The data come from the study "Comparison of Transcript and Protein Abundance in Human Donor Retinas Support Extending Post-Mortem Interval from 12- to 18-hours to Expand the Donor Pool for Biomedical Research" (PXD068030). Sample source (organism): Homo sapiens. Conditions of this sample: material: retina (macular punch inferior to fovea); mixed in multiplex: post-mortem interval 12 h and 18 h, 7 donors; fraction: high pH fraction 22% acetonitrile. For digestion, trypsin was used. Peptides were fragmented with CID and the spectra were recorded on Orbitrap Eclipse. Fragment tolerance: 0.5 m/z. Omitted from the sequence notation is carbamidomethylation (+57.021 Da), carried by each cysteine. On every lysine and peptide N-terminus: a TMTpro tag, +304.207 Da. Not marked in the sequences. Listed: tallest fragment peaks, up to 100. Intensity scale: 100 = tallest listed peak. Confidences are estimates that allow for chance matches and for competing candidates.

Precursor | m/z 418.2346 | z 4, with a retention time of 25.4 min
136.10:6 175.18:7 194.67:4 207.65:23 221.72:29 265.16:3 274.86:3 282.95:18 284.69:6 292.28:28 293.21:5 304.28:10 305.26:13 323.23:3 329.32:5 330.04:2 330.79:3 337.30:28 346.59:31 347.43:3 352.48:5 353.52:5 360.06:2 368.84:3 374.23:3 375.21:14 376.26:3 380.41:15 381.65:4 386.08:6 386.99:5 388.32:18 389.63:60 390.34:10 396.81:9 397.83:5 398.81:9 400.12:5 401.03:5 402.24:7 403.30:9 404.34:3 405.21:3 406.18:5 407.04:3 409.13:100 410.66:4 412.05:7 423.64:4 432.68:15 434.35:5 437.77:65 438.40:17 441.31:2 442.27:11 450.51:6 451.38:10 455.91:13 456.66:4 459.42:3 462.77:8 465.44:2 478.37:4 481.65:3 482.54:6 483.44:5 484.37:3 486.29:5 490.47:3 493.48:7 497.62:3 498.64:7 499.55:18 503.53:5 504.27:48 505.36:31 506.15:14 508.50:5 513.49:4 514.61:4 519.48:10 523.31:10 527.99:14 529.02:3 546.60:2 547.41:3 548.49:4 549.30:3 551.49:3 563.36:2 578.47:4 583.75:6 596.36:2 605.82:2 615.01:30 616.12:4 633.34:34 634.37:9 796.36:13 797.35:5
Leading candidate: HKYEEAER
Assignment confidence: 99%
Modifications: only the fixed ones; Calculated mass: 1668.9081 Da; Share of listed intensity explained: 36%; Backbone bonds with an ion: 7 of 7; Protein: Isoform 2 of Elongation factor 1-delta (EEF1D, P29692-2); Residues: 18-25; Neutral mass: 1668.909 Da
Matched peaks: imm Y = 136.10; y1 = 175.18; b1 2+ = 221.72; y2 = 304.28; y3 = 375.21; y3 isotope = 376.26; b4 3+ or y6-H2O 2+ = 389.63; y6 2+ = 398.81; b2 2+ = 437.77; b1 = 442.27; b7 3+ = 499.55; y4 = 504.27; b3 2+ = 519.48; y7 2+ = 615.01; y5 = 633.34; y5 isotope = 634.37; y6 = 796.36; y6 isotope = 797.35